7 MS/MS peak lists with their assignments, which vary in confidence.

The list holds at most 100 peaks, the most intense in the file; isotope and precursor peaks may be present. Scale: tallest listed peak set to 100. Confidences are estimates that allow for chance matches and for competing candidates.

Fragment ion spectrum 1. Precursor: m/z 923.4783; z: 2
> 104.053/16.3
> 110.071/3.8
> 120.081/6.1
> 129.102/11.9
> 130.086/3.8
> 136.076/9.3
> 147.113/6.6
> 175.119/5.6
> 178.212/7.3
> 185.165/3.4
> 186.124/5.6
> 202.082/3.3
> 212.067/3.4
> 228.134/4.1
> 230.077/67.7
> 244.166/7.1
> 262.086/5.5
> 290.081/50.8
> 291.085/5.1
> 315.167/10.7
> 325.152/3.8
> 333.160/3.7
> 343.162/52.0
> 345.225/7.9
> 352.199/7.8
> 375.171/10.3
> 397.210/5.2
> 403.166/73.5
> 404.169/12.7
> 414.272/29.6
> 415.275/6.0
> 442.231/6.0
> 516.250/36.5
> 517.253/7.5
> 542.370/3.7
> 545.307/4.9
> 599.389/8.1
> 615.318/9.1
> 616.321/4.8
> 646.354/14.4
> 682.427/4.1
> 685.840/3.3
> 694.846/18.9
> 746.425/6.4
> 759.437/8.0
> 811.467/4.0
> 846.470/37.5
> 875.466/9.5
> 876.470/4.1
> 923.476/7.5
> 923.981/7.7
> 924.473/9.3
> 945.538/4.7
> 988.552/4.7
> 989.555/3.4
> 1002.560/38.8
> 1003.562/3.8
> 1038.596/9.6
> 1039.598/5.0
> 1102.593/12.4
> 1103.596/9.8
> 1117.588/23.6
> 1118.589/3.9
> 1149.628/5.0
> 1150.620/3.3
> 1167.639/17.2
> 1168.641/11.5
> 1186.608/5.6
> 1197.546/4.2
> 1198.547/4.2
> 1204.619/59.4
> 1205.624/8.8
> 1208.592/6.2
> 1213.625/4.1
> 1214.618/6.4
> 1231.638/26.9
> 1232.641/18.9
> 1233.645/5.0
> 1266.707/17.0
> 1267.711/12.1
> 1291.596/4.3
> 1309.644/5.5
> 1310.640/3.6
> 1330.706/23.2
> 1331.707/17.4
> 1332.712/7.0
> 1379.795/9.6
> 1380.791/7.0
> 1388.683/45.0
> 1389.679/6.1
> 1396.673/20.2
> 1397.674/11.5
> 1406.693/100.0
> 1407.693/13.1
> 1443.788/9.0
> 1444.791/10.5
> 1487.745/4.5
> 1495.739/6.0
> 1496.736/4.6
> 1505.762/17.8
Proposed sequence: (+42.01)-DMLLVENIEM(+15.99)GKPGLK with an M+1 precursor (secure)
Molecular formula: C80H137N19O26S2; Intensity explained: 27%; Backbone bonds with an ion: 11 of 15
Explained peaks:
y1: 147.11
y4: 414.27
y5: 542.37
y6: 599.39
y7: 746.43
y8: 875.47
y9: 988.55
y10: 1102.59
y11: 1231.64
y12: 1330.71
y13: 1443.79
y1-H2O: 129.10
y1-NH3: 130.09
y7-CH4SO: 682.43
y8-CH4SO: 811.47
y10-CH4SO: 1038.60
y11-CH4SO: 1167.64
y11-H2O: 1213.63
y11-NH3: 1214.62
y12-CH4SO: 1266.71
y13-CH4SO: 1379.80
M immonium: 104.05
y4 iso1: 415.28
y8 iso1: 876.47
y9 iso1: 989.56
y10-CH4SO iso1: 1039.60
y10 iso1: 1103.60
y11-CH4SO iso1: 1168.64
y11 iso1: 1232.64
y11 iso2: 1233.65
y12-CH4SO iso1: 1267.71
y12 iso1: 1331.71
y12 iso2: 1332.71
y13-CH4SO iso1: 1380.79
y13 iso1: 1444.79

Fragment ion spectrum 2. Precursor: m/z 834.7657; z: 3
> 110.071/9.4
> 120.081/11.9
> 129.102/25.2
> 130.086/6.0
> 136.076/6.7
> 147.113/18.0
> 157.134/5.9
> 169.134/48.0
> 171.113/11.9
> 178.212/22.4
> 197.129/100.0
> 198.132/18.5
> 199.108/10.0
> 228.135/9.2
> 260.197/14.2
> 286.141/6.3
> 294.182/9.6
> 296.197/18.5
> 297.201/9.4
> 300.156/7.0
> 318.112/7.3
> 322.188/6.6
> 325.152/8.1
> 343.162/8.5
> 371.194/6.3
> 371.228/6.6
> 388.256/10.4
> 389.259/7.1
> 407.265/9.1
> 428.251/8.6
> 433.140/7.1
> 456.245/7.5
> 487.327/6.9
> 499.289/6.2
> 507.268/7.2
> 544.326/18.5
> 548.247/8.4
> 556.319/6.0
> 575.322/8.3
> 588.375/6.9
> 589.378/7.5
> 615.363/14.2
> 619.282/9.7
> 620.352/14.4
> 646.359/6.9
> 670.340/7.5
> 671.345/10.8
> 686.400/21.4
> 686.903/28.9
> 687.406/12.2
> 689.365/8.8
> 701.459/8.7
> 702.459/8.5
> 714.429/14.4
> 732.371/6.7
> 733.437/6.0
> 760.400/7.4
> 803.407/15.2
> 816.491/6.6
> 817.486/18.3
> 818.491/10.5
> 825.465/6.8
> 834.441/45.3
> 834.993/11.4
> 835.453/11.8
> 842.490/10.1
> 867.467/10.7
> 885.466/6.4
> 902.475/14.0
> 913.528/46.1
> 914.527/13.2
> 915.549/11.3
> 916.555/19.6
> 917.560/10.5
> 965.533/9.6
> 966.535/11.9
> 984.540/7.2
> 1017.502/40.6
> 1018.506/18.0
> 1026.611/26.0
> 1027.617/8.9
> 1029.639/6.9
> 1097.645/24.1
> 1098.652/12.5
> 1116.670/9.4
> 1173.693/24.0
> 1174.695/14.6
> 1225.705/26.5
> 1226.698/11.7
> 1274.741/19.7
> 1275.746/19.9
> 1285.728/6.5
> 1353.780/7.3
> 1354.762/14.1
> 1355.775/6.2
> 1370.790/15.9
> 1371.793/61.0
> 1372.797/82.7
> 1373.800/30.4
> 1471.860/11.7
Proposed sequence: (+42.01)-N(+0.98)FKDALAVDMEGAAIAQVAHIFK (secure)
Molecular formula: C113H176N28O34S; Intensity explained: 34%; Backbone bonds with an ion: 18 of 22
Explained peaks:
y1: 147.11
y2: 294.18
y3: 407.27
y4: 544.33
y5: 615.36
y6: 714.43
y7: 842.49
y8: 913.53
y9: 1026.61
y10: 1097.65
y12: 1225.71
y13: 1354.76
b4: 548.25
b5: 619.28
b6: 732.37
b7: 803.41
b8: 902.48
b9: 1017.50
y1-H2O: 129.10
y1-NH3: 130.09
y3-H2O: 389.26
y7-NH3: 825.47
int(AVD): 286.14
int(DAL): 300.16
int(MEG): 318.11
int(AHI): 322.19
int(DALA): 371.19
int(KDAL): 428.25
int(DMEG): 433.14
H immonium: 110.07
F immonium: 120.08
y8 iso1: 914.53
b9 iso1: 1018.51
y9 iso1: 1027.62
y10 iso1: 1098.65
y12 iso1: 1226.70
y13 iso1: 1355.78

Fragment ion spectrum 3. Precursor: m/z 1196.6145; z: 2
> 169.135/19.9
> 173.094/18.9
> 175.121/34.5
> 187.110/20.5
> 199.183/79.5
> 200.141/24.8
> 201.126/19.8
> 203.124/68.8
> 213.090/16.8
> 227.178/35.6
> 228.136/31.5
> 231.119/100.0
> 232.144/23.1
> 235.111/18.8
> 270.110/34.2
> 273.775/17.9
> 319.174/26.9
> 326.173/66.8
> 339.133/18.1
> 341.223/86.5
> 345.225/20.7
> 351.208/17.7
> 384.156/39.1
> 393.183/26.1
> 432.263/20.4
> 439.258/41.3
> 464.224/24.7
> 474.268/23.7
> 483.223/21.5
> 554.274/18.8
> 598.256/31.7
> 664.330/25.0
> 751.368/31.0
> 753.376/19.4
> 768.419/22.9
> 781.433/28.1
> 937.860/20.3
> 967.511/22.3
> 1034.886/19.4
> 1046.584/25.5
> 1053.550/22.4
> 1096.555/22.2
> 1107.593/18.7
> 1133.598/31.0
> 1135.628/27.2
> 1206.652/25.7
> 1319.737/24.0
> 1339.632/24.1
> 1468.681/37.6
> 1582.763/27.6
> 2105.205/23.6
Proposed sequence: ILNIN(+0.98)LEIENEEWTTFLGSR (favoured) or ILNINLEIENEEWTTFLGSR with an M+1 precursor (outside chance)
A deamidated peptide is hard to tell from a heavier isotope of the unmodified one.
Explained peaks (best match):
y1: 175.12
y3: 319.17
y4: 432.26
y7: 781.43
y8: 967.51
y9: 1096.56
y11: 1339.63
y12: 1468.68
b2: 227.18
b3: 341.22
a2: 199.18

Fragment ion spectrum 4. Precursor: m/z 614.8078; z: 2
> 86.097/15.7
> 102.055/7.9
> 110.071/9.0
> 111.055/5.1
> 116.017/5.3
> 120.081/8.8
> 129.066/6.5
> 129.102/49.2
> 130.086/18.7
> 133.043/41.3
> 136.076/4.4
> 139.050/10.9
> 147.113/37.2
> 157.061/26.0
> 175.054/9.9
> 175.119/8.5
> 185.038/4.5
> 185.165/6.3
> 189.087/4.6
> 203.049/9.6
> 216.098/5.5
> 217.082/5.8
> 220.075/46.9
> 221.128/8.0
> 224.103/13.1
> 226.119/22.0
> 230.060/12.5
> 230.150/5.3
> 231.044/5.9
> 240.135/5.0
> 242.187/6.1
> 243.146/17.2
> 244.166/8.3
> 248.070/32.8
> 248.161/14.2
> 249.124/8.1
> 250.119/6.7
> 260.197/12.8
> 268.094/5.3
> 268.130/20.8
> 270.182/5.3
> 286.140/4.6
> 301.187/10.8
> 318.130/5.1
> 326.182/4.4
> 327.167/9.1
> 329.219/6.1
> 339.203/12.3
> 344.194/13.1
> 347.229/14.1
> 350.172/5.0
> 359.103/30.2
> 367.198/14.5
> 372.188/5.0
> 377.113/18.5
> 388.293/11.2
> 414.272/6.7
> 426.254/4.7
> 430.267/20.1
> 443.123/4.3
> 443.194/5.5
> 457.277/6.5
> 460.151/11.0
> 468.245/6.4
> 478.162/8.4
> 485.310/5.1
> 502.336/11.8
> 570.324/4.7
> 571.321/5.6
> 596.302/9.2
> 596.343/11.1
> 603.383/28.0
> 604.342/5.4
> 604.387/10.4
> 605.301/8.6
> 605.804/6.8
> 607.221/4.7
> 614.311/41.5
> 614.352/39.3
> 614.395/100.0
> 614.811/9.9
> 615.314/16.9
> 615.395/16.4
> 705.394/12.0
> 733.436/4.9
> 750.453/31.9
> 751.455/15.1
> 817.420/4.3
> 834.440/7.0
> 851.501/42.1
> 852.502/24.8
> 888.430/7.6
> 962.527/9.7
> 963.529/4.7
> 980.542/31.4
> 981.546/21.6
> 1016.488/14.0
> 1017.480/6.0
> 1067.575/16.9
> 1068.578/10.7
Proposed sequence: C(+57.02)SETFTNKLK with an M+1 precursor (secure)
Molecular formula: C52H86N14O18S; Intensity explained: 57%; Backbone bonds with an ion: 9 of 9
Explained peaks:
y1: 147.11
y2: 260.20
y3: 388.29
y4: 502.34
y5: 603.38
y6: 750.45
y7: 851.50
y7++: 426.25
y8: 980.54
y9: 1067.58
b2: 248.07
b3: 377.11
b4: 478.16
y1-H2O: 129.10
y1-NH3: 130.09
y2-H2O: 242.19
y4-NH3: 485.31
y8-H2O: 962.53
b2-H2O: 230.06
b3-H2O: 359.10
b4-H2O: 460.15
b5-H2O: 607.22
a1: 133.04
a2: 220.08
precursor-H2O++: 605.30
precursor++: 614.31
int(SE-CO): 189.09
int(TN): 216.10
int(SE): 217.08
int(TF-CO): 221.13
int(NK): 243.15
int(TF): 249.12
int(SET): 318.13
int(TNK-H2O): 326.18
int(TNK): 344.19
int(TFT): 350.17
int(TNKL): 457.28
L/I immonium: 86.10
E immonium: 102.06
F immonium: 120.08
y5 iso1: 604.39
precursor-H2O++ iso1: 605.80
precursor++ iso1: 614.81
y6 iso1: 751.46
y7 iso1: 852.50
y8-H2O iso1: 963.53
y8 iso1: 981.55
y9 iso1: 1068.58

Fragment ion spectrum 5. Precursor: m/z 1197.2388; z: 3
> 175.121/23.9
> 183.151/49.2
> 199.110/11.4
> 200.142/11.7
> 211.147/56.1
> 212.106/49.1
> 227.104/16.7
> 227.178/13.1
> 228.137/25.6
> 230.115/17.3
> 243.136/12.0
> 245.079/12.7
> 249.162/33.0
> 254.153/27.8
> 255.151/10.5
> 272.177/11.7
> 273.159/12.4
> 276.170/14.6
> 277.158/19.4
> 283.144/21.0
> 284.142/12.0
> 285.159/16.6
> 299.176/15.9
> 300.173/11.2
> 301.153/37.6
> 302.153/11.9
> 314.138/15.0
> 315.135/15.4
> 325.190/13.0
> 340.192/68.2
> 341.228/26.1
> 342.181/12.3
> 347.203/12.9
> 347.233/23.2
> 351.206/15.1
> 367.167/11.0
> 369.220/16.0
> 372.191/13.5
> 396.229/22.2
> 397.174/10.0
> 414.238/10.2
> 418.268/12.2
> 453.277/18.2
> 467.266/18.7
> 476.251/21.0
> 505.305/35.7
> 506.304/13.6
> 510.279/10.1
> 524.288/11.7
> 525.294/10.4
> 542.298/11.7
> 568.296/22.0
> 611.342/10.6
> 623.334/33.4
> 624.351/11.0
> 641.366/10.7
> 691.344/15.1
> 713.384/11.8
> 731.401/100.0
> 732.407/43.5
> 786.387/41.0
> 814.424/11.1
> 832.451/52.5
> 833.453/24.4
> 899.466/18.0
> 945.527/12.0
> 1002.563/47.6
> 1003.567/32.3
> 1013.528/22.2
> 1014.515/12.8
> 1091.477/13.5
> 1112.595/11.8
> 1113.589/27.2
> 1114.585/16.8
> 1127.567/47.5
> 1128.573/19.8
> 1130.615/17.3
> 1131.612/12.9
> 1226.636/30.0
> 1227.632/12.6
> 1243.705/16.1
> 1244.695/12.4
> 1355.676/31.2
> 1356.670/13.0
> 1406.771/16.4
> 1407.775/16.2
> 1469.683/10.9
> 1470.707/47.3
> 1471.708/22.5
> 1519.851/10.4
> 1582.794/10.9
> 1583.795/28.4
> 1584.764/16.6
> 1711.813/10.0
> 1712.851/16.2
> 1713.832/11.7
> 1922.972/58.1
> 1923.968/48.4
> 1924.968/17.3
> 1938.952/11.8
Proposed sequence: YLNDAEANEAYIWIPLEIDEVNNLYFEATR with an M+1 precursor (favoured) or YLNDAEAN(+0.98)EAYIWIPLEIDEVNNLYFEATR (outside chance) or YLN(+0.98)DAEANEAYIWIPLEIDEVNNLYFEATR (outside chance)
Explained peaks (best match):
y1: 175.12
y2: 276.17
y3: 347.20
y4: 476.25
y5: 623.33
y6: 786.39
y7: 899.47
y8: 1013.53
y9: 1127.57
y10: 1226.64
y11: 1355.68
y12: 1470.71
y13: 1583.80
y14: 1712.85
y16: 1922.97
b2: 277.16
b10: 1091.48
y4-NH3++: 230.12
a2: 249.16
int(EAN): 315.14
int(PLE): 340.19
int(NNL): 342.18
int(IPLE): 453.28
y8 iso1: 1014.52
y9 iso1: 1128.57
y10 iso1: 1227.63
y11 iso1: 1356.67
y12 iso1: 1471.71
y14 iso1: 1713.83
y16 iso1: 1923.97
y16 iso2: 1924.97

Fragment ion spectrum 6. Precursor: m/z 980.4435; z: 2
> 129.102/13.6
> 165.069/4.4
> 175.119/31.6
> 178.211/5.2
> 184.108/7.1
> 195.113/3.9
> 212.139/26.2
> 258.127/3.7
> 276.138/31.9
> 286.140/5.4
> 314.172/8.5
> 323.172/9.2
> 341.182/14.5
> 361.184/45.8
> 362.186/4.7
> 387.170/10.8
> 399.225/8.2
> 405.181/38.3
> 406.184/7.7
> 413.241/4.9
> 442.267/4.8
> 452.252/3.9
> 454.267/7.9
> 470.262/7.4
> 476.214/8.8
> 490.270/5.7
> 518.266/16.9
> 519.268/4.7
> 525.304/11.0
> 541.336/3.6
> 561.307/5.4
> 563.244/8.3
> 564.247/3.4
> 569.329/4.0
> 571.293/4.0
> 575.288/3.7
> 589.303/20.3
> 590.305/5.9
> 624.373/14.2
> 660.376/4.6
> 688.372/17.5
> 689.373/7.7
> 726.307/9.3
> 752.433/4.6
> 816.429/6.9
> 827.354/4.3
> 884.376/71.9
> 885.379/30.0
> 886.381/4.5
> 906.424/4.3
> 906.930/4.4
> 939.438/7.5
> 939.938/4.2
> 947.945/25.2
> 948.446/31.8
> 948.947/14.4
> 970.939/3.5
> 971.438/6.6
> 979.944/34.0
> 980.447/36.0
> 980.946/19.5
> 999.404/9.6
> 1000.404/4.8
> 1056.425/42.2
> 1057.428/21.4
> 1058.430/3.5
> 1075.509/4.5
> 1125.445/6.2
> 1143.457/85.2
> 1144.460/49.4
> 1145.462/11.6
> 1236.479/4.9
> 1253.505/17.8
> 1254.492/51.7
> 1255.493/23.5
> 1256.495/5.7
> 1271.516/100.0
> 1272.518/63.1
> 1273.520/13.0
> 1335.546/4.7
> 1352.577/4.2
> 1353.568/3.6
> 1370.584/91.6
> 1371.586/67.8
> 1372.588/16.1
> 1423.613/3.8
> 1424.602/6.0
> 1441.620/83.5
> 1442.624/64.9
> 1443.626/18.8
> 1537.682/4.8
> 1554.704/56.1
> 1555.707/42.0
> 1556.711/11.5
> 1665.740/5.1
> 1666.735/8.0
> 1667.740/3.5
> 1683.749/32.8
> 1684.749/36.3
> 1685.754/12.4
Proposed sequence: M(+15.99)KELAVQSGN(+0.98)GTYSDADR with an M+1 precursor (secure)
Molecular formula: C79H127N23O33S; Intensity explained: 95%; Backbone bonds with an ion: 16 of 17
Explained peaks:
y1: 175.12
y3: 361.18
y4: 476.21
y5: 563.24
y6: 726.31
y7: 827.35
y8: 884.38
y9: 999.40
y10: 1056.43
y11: 1143.46
y12: 1271.52
y13: 1370.58
y14: 1441.62
y15: 1554.70
y16: 1683.75
y17++: 906.42
b2: 276.14
b3: 405.18
b4: 518.27
b5: 589.30
b6: 688.37
b7: 816.43
b10: 1075.51
y11-H2O: 1125.45
y12-H2O: 1253.51
y12-NH3: 1254.49
y13-H2O: 1352.58
y14-H2O: 1423.61
y14-NH3: 1424.60
y15-NH3: 1537.68
y16-H2O: 1665.74
y16-NH3: 1666.74
b2-CH4SO: 212.14
b2-H2O: 258.13
b3-CH4SO: 341.18
b3-H2O: 387.17
b4-CH4SO: 454.27
b5-CH4SO: 525.30
b5-H2O: 571.29
b6-CH4SO: 624.37
b7-CH4SO: 752.43
a4: 490.27
a5: 561.31
a6: 660.38
precursor-CH4SO++: 947.95
precursor-H2O++: 970.94
precursor-NH3++: 971.44
precursor++: 979.94
int(ELA): 314.17
int(ELAV): 413.24
int(KELA): 442.27
y3 iso1: 362.19
b3 iso1: 406.18
b4 iso1: 519.27
y5 iso1: 564.25
b5 iso1: 590.31
b6 iso1: 689.37
y8 iso1: 885.38
y8 iso2: 886.38
y17++ iso1: 906.93
precursor-CH4SO++ iso1: 948.45
precursor-CH4SO++ iso2: 948.95
precursor++ iso1: 980.45
precursor++ iso2: 980.95
y9 iso1: 1000.40
y10 iso1: 1057.43
y10 iso2: 1058.43
y11 iso1: 1144.46
y11 iso2: 1145.46
y12-NH3 iso1: 1255.49
y12-NH3 iso2: 1256.50
y12 iso1: 1272.52
y12 iso2: 1273.52
y13-H2O iso1: 1353.57
y13 iso1: 1371.59
y13 iso2: 1372.59
y14 iso1: 1442.62
y14 iso2: 1443.63
y15 iso1: 1555.71
y15 iso2: 1556.71
y16-NH3 iso1: 1667.74
y16 iso1: 1684.75
y16 iso2: 1685.75

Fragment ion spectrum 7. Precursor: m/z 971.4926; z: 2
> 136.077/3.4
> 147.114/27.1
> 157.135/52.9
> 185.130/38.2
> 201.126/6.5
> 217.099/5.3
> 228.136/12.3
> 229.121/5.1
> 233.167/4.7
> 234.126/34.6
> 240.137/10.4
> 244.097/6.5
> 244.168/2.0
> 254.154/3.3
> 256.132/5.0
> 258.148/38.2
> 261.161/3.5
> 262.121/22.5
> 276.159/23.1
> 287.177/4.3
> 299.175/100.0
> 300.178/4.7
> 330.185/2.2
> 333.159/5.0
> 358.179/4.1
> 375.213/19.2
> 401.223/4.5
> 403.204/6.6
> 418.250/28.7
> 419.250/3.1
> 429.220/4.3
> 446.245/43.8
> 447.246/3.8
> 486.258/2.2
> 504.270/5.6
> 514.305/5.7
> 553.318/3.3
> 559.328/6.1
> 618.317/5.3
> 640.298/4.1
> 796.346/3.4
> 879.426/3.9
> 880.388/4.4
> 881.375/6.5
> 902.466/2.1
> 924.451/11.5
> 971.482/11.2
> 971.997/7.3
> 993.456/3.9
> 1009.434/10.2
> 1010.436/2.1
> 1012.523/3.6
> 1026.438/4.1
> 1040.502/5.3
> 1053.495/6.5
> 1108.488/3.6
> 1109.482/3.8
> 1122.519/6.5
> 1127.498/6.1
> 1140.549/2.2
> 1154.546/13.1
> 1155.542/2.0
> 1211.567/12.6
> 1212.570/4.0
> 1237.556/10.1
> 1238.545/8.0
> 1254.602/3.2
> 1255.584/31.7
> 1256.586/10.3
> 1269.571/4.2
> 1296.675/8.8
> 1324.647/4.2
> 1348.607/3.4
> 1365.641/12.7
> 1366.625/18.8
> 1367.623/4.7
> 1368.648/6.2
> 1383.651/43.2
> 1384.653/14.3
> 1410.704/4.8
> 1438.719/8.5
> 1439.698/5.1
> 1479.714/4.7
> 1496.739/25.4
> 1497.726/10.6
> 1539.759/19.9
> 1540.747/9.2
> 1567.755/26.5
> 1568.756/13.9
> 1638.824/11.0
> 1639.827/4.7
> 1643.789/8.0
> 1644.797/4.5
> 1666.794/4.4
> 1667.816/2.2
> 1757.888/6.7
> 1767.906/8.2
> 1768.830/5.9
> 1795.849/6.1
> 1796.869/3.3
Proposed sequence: LSGKSSNIN(+0.98)T(+79.97)KILNN(+0.98)EK (uncertain) or LSGKSSN(+0.98)INT(+79.97)KILNN(+0.98)EK (outside chance) or LSGKSSNIN(+0.98)T(+79.97)KILN(+0.98)NEK (outside chance) or LSGKSSN(+0.98)INT(+79.97)KILN(+0.98)NEK (outside chance)
The peaks do not settle the modification site.
Explained peaks (best match):
y1: 147.11
y2: 276.16
y5: 618.32
y8: 1040.50
b2: 201.13
b3: 258.15
b9: 902.47
b11: 1211.57
b12: 1324.65
b15: 1666.79
b16: 1795.85
y11-NH3: 1365.64
b3-H2O: 240.14
a12: 1296.68
a15: 1638.82
precursor++: 971.48
precursor++ iso1: 972.00
b11 iso1: 1212.57
y11-NH3 iso1: 1366.63
y11-NH3 iso2: 1367.62
y11-NH3 iso3: 1368.65
a15 iso1: 1639.83
b15 iso1: 1667.82
b16 iso1: 1796.87

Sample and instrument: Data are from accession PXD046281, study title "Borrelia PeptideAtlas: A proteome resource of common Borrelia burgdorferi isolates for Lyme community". The sample material stems from Borreliella burgdorferi. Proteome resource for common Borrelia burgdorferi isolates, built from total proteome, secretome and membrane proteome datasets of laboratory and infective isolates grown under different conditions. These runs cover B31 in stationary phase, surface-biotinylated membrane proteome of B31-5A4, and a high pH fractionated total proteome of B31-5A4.